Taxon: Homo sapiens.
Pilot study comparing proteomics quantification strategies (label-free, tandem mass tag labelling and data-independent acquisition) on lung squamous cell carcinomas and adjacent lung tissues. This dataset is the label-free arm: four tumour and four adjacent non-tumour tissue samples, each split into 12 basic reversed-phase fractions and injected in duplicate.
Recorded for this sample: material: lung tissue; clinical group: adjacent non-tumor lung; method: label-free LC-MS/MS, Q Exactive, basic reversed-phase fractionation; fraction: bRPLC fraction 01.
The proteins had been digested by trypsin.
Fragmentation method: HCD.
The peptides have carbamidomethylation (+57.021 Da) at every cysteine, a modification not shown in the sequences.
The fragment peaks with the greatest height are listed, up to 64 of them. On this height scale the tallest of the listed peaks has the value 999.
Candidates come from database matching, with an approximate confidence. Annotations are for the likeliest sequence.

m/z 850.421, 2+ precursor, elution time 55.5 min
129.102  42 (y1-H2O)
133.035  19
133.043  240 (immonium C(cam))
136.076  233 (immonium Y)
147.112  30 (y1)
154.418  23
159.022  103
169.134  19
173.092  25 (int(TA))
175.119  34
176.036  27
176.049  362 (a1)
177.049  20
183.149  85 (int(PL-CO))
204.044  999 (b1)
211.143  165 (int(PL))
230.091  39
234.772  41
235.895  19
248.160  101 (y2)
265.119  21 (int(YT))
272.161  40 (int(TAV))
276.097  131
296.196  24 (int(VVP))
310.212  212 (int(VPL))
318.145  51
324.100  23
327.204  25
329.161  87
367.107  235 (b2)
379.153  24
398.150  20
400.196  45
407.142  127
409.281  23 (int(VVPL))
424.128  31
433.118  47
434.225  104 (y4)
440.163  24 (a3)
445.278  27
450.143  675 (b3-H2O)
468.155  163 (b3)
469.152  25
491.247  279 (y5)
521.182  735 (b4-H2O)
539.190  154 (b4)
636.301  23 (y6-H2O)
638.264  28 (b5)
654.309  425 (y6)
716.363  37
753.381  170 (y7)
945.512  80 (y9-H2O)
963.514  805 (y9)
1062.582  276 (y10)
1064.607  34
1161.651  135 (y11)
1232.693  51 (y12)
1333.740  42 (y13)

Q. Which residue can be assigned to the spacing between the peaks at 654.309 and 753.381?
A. The gap equals 99.072 and corresponds to valine (V), which has a residue mass of 99.068.

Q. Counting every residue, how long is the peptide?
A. Its length is 15 residues.

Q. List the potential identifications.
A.
  [+43.0058]-CYTAVVPLVYGGETK	firm